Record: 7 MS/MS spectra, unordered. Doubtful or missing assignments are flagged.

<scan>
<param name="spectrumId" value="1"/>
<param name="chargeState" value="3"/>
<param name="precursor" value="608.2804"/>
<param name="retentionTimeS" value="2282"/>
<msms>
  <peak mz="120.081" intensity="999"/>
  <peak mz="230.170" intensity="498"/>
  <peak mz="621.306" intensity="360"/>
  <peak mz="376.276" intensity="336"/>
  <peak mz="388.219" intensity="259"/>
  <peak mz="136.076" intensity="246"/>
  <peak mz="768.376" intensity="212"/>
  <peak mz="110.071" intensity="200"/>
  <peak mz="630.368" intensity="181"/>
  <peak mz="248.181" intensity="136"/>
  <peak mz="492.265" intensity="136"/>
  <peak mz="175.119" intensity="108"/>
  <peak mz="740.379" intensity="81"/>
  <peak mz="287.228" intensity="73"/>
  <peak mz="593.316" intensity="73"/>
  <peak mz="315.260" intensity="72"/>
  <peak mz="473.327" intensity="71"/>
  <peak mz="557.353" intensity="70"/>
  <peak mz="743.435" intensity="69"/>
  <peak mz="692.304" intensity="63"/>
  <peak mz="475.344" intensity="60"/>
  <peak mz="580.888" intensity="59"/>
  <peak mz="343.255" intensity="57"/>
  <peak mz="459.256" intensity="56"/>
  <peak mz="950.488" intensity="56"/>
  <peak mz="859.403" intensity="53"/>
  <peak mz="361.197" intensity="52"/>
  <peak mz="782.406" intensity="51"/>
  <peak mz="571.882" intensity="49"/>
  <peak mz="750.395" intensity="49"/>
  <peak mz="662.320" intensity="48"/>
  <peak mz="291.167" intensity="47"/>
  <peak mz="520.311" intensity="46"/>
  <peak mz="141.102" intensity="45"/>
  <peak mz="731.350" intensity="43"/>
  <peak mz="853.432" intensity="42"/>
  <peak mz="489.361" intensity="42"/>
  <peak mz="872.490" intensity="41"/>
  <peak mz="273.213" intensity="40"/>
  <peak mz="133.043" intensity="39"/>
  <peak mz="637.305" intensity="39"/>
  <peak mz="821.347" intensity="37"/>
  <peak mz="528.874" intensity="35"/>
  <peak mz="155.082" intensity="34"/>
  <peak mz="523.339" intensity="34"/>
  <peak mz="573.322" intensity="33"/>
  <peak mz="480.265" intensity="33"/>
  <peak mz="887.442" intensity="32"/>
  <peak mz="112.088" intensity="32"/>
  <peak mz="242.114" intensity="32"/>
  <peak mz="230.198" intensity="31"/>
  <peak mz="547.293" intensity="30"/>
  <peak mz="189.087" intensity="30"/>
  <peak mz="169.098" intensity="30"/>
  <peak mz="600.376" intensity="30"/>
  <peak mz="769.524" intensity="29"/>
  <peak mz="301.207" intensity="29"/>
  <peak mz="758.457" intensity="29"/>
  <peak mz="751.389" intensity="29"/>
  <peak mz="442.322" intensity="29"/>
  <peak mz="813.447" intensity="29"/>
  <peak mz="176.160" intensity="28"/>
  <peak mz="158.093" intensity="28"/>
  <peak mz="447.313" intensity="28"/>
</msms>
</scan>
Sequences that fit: {"(tmt)-ETSDC(cam)SYLFEWR selected as M+1": "tentative, 40%"}
Ion assignments: 112.088: imm R-17; 120.081: imm F; 133.043: imm C(cam); 136.076: imm Y; 158.093: y1-17; 175.119: y1; 230.170: tag ion; 361.197: y2; 547.293: b3; 637.305: y4; 662.320: b4; 750.395: y5

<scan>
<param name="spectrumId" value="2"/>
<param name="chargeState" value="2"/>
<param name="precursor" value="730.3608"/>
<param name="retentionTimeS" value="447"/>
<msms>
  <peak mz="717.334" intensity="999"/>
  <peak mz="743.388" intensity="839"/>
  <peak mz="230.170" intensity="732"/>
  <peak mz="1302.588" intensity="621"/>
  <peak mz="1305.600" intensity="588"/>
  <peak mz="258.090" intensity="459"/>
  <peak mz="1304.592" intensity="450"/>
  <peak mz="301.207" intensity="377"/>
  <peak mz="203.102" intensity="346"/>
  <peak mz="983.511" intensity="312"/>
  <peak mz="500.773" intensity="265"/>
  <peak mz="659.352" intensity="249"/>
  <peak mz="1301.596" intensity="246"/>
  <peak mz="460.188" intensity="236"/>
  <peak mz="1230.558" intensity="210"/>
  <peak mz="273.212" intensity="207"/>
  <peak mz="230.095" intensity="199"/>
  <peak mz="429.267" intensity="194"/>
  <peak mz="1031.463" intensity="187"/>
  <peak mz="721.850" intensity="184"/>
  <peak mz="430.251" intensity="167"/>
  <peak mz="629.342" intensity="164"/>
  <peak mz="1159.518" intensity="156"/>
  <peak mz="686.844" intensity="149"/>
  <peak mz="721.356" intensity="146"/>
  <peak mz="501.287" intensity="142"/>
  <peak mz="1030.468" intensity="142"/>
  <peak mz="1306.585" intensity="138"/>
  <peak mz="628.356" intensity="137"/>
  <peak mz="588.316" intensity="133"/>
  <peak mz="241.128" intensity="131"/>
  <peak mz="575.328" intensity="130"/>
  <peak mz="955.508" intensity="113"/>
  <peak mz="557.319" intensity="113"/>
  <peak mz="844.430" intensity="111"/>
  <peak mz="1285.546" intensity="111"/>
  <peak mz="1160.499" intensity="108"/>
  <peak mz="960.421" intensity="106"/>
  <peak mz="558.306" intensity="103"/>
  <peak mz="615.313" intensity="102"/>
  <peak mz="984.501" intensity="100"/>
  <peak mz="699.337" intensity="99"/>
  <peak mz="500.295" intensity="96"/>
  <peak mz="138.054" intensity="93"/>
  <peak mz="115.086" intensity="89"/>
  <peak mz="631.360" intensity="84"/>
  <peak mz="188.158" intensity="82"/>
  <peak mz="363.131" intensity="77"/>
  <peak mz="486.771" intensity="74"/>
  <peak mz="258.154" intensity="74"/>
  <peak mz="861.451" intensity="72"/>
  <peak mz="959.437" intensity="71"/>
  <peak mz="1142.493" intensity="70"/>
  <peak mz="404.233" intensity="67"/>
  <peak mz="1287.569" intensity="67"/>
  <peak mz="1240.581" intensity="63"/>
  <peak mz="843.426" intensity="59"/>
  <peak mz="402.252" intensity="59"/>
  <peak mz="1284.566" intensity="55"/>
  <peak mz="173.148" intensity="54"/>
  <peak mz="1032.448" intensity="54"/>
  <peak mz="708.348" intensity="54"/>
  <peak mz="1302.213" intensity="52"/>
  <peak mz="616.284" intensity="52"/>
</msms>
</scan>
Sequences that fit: {"(tmt)-AQAGAN(deam)TRPC(cam)PS": "fairly confident, 90%", "(tmt)-AQ(deam)AGANTRPC(cam)PS": "doubtful, 10%"}
The peaks do not settle the modification site.
Ion assignments (best match): 203.102: y2; 230.095: int. PC(cam)-28; 230.170: tag ion; 258.090: int. PC(cam); 258.154: int. TR; 273.212: a1; 301.207: b1; 363.131: y3; 429.267: b2; 460.188: y4; 500.295: b3; 500.773: b8^2+; 557.319: b4; 616.284: y5; 628.356: b5; 699.337: y6-18; 717.334: y6; 721.356: precursor-18^2+; 721.850: precursor-17^2+; 743.388: b6; 844.430: b7; 960.421: y9; 983.511: b8-17; 1031.463: y10; 1142.493: y11-17; 1159.518: y11; 1240.581: b10-17

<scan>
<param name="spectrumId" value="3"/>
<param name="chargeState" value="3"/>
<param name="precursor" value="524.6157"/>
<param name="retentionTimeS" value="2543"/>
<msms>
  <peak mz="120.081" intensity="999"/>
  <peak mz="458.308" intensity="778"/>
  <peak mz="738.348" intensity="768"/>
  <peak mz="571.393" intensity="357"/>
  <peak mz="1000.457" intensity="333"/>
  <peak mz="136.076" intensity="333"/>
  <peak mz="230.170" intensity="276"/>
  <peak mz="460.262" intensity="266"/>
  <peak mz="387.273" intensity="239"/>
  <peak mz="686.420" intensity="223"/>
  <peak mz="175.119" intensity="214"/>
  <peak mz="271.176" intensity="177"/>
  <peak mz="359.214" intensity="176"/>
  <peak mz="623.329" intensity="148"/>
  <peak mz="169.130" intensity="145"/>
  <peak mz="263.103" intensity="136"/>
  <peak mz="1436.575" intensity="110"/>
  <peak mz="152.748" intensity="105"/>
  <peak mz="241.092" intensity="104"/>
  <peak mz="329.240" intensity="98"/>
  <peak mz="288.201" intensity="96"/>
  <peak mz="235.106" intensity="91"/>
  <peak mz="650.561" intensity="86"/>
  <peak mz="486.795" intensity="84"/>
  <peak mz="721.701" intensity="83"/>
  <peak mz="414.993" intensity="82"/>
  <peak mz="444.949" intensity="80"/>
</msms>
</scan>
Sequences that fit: {"(tmt)-ETYDFDIAVLR selected as M+1": "confident, 99%"}
Ion assignments: 120.081: imm F; 136.076: imm Y; 175.119: y1; 230.170: tag ion; 235.106: int. DF-28; 263.103: int. DF; 271.176: y2-17; 288.201: y2; 359.214: b1; 387.273: y3; 458.308: y4; 460.262: b2; 571.393: y5; 623.329: b3; 686.420: y6; 738.348: b4; 1000.457: b6

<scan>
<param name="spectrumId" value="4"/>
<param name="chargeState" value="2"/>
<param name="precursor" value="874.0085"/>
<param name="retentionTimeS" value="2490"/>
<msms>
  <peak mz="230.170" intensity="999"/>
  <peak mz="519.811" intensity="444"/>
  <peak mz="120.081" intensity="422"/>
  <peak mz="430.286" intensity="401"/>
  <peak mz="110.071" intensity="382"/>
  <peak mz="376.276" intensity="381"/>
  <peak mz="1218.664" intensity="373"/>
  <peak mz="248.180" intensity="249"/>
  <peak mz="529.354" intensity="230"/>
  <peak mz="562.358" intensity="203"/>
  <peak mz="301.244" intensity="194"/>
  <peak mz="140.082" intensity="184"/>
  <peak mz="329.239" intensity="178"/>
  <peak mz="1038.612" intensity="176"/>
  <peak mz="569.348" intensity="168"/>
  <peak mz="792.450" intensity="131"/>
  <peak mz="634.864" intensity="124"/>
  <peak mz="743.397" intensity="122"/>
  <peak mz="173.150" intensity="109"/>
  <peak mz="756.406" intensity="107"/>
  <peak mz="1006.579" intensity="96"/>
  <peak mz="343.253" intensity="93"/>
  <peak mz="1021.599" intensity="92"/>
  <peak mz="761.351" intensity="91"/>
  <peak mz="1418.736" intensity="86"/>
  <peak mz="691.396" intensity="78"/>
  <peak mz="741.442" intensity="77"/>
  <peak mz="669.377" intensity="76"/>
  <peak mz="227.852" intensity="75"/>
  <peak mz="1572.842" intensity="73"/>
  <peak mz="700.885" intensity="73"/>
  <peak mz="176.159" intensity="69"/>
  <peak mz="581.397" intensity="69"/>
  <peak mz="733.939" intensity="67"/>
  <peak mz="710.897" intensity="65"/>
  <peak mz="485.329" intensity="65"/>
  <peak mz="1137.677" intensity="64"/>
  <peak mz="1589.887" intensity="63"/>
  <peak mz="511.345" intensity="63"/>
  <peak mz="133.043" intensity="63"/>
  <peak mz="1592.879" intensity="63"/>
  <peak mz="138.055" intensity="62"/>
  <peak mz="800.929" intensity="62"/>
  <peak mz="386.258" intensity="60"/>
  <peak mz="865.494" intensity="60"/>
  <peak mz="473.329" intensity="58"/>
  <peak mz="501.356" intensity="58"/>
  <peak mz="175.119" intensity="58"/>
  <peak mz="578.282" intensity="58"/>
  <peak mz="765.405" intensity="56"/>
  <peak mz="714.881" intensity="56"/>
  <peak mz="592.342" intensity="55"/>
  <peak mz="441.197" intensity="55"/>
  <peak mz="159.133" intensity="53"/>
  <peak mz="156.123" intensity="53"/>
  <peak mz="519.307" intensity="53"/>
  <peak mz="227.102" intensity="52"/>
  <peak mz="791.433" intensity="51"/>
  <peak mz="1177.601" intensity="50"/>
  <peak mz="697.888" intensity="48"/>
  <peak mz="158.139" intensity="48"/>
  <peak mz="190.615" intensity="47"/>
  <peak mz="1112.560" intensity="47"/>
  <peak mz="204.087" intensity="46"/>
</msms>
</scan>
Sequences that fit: {"(tmt)-VTVPDTITEWK(tmt)": "confident, 99%"}
Ion assignments: 230.170: tag ion; 301.244: a1; 329.239: b1; 376.276: y1; 430.286: b2; 501.356: a3; 511.345: b3-18; 529.354: b3; 562.358: y2; 691.396: y3; 700.885: y10-18^2+; 741.442: b5; 792.450: y4; 865.494: precursor-17^2+; 1006.579: y6; 1038.612: b8-18; 1218.664: y8

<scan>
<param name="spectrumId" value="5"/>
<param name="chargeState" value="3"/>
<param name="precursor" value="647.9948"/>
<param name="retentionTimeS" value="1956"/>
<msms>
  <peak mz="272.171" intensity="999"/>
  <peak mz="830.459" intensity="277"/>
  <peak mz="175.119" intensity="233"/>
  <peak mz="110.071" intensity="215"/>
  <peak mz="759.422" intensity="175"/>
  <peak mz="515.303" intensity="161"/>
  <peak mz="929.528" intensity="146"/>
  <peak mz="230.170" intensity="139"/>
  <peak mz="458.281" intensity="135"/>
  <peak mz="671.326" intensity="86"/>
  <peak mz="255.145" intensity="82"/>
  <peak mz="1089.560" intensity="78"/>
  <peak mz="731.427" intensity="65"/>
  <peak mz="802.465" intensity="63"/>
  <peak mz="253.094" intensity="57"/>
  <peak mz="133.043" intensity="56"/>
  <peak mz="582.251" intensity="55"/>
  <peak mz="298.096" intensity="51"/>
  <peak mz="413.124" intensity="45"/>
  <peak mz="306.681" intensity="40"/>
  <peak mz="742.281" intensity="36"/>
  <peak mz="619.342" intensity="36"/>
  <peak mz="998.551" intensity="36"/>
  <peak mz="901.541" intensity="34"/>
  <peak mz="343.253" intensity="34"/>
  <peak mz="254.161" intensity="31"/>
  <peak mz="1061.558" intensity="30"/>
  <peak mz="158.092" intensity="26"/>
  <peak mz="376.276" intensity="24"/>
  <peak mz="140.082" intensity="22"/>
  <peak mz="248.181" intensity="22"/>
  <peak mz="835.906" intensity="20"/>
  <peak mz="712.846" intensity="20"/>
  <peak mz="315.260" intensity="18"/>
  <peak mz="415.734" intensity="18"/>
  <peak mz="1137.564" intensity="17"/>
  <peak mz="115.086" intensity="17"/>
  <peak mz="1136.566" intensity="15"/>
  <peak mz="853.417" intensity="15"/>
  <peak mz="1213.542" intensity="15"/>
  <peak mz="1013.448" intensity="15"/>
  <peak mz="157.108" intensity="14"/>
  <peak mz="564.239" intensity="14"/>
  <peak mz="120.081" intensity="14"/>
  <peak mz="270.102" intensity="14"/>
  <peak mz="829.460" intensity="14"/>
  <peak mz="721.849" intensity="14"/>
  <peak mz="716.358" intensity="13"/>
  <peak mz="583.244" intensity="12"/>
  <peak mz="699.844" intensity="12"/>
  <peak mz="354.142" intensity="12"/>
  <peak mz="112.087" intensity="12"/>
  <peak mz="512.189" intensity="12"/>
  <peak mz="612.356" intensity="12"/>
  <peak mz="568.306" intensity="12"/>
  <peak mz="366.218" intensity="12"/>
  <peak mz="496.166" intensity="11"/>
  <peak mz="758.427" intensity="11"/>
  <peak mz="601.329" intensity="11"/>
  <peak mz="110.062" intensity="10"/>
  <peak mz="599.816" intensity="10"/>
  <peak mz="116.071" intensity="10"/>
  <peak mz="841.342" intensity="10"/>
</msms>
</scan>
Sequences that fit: {"(tmt)-LDGPFAVC(cam)HDTLDPR": "confident, 99%"}
Ion assignments: 110.071: imm H; 112.087: imm R-17; 120.081: imm F; 133.043: imm C(cam); 157.108: y1-18; 158.092: y1-17; 175.119: y1; 230.170: tag ion; 253.094: int. HD; 254.161: y2-18; 255.145: y2-17; 270.102: int. C(cam)H-28; 272.171: y2; 298.096: int. C(cam)H; 315.260: a1; 343.253: b1; 354.142: int. HDT; 413.124: int. C(cam)HD; 458.281: b2; 512.189: int. VC(cam)HD; 515.303: b3; 601.329: y5; 612.356: b4; 671.326: b10^2+; 712.846: b11-18^2+; 716.358: y6; 721.849: b11^2+; 731.427: a5; 759.422: b5; 802.465: a6; 830.459: b6; 835.906: b13^2+; 853.417: y7; 929.528: b7; 1013.448: y8; 1061.558: a8; 1089.560: b8

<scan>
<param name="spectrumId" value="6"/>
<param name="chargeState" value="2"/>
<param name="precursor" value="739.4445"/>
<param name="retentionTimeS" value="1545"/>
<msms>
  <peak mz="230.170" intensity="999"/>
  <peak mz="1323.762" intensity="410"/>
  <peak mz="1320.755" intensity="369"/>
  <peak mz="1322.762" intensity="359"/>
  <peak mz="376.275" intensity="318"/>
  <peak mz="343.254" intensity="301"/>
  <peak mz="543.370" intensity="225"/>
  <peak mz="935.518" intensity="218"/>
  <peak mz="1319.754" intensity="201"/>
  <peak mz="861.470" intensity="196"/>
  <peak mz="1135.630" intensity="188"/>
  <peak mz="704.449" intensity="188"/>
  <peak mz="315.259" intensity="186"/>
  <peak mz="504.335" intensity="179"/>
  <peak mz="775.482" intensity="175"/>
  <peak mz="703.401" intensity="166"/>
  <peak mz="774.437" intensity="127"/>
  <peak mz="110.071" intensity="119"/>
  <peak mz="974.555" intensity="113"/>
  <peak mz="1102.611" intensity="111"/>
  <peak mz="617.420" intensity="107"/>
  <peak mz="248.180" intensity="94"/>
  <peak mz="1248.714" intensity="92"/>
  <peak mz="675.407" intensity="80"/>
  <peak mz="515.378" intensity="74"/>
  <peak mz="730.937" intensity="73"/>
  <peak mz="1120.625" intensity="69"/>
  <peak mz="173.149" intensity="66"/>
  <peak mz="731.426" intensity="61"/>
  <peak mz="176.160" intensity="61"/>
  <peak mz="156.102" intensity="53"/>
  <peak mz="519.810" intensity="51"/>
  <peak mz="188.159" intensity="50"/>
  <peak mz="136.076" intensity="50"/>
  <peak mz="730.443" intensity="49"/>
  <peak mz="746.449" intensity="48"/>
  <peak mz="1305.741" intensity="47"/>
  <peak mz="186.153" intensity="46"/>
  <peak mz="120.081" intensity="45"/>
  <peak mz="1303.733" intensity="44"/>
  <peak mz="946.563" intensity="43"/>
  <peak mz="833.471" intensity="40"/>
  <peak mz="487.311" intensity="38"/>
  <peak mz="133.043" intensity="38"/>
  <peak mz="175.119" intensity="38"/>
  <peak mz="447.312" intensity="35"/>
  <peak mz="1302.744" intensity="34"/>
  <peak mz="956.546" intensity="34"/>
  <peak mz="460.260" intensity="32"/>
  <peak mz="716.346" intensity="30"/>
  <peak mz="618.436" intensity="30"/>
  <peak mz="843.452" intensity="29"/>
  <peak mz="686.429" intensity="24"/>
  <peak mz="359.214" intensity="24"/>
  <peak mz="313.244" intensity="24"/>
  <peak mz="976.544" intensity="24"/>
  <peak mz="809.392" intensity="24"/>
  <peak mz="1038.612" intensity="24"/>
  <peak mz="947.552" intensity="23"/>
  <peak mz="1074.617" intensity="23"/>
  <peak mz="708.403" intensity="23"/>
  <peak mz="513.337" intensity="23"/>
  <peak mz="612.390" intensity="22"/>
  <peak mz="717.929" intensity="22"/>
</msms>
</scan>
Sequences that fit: {"(tmt)-LK(lac)C(cam)ASLQK(tmt)": "leaning, 75%"}
Ion assignments: 133.043: imm C(cam); 230.170: tag ion; 315.259: a1; 343.254: b1; 376.275: y1; 487.311: y2-17; 504.335: y2; 515.378: a2; 543.370: b2; 617.420: y3; 675.407: a3; 703.401: b3; 704.449: y4; 730.443: precursor-18^2+; 730.937: precursor-17^2+; 774.437: b4; 775.482: y5; 833.471: a5; 843.452: b5-18; 861.470: b5; 935.518: y6; 946.563: a6; 956.546: b6-18; 974.555: b6; 1074.617: a7; 1102.611: b7; 1135.630: y7

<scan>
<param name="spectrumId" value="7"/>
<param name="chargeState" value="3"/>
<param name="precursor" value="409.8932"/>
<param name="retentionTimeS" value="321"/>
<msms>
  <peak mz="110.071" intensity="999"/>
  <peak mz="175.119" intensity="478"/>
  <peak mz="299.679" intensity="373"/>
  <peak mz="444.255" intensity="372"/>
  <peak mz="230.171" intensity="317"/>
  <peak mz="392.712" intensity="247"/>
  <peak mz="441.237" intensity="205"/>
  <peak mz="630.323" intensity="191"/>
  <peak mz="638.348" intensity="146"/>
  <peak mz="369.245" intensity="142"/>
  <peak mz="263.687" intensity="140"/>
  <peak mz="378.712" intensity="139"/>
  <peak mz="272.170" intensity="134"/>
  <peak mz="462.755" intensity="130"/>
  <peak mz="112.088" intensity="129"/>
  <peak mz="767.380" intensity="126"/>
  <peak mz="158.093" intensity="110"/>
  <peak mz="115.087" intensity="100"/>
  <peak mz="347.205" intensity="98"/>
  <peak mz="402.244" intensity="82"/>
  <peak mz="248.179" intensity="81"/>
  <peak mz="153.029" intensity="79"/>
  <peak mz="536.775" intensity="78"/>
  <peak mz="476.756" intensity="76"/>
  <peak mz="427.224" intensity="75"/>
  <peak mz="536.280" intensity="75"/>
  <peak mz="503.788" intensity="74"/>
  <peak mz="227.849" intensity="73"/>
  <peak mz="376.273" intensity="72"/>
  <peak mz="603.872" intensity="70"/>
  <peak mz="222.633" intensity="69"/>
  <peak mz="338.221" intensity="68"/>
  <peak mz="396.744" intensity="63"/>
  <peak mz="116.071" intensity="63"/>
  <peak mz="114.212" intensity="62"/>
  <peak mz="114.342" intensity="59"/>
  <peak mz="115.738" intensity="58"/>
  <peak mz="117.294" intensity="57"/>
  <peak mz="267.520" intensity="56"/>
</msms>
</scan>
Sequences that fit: {"(tmt)-RPDGQ(deam)PATR": "confident, 98%"}
Ion assignments: 112.088: imm R-17; 158.093: y1-17; 175.119: y1; 222.633: y4^2+; 230.171: tag ion; 299.679: b3^2+; 347.205: y3; 392.712: b5^2+; 427.224: y4-17; 441.237: b6^2+; 444.255: y4; 476.756: b7^2+; 630.323: y6; 638.348: b4-17; 767.380: b5-17

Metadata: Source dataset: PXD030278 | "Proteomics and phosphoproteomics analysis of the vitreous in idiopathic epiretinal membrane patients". Sampled organism(s): Homo sapiens. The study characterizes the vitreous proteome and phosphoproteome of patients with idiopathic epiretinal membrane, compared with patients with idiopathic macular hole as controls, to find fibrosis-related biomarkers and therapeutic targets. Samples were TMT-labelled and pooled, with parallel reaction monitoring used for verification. Sample details: material: vitreous humor. enzyme=trypsin. The mass spectrometer used was Orbitrap Exploris 480, with HCD as the fragmentation method.